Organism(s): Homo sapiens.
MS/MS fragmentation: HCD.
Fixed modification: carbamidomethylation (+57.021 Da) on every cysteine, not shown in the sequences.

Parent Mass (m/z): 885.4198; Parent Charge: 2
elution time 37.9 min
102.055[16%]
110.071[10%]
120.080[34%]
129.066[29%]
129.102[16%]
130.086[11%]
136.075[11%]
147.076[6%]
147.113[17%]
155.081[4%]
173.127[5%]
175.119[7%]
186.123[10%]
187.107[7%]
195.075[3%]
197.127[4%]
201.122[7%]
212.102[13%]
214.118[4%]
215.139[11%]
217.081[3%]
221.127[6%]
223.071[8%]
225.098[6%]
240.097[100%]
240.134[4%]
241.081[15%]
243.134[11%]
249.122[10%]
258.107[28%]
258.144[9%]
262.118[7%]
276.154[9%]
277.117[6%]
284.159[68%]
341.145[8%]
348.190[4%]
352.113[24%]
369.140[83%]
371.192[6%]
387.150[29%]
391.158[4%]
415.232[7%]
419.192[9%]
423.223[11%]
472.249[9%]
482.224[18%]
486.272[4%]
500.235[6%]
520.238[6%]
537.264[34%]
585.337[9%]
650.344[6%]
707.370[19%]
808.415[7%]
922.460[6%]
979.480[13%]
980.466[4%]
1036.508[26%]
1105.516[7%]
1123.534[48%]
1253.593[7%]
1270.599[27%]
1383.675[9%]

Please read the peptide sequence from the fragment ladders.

At charge 2+, a precursor m/z of 885.4198 gives a neutral mass of 1768.825 Da.

Take water plus a proton (19.018) as the start and read the y series from the C-terminus:
y1 147.113: +128.095 = K
y2 276.154: +129.041 = E
y3 423.223: +147.069 = F
y4 537.264: +114.041 = N
y5 650.344: +113.080 = L/I
y6 707.370: +57.026 = G
y7 808.415: +101.045 = T
y8 922.460: +114.045 = N
y9 979.480: +57.020 = G
y10 1036.508: +57.028 = G
y11 1123.534: +87.026 = S
y12 1270.599: +147.065 = F
y13 1383.675: +113.076 = L/I
Last y ion to whole peptide (MH+): 386.16 = a gap, left open

b ladder as read from the N-terminus, with a proton (1.007) as the base:
b2 258.107: +257.100 = a gap that may be A + W, or C(+57.02) + P, or E + Q (this step gives no order)
b3 387.150: +129.043 = E
b4 500.235: +113.085 = L/I

Result: [gap 257.100]ELFSGGNTGLNFEK, incomplete where a mass is shown. Leu and Ile weigh the same, so both are written L.

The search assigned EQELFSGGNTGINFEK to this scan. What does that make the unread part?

- EQ: calculated 257.101, observed 257.100
Calculated mass 1768.827 Da; observed 1768.825 Da.

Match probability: 99%
Fragment annotation: a1 = 102.055 | imm F = 120.080 | y1-H2O = 129.102 | y1-NH3 = 130.086 | y1 = 147.113 | EL-CO internal = 215.139 | b2-H2O = 240.097 | b2-NH3 = 241.081 | EL internal = 243.134 | FE-CO internal = 249.122 | b2 = 258.107 | y2-H2O = 258.144 | NF internal = 262.118 | y2 = 276.154 | FE internal = 277.117 | LFS internal = 348.190 | b3-H2O = 369.140 | QEL internal = 371.192 | b3 = 387.150 | NFE internal = 391.158 | y3 = 423.223 | b4-H2O = 482.224 | b4 = 500.235 | y4-NH3 = 520.238 | y4 = 537.264 | y5 = 650.344 | y6 = 707.370 | y7 = 808.415 | y8 = 922.460 | y9 = 979.480 | y10 = 1036.508 | y11-H2O = 1105.516 | y11 = 1123.534 | y12 = 1270.599 | y13 = 1383.675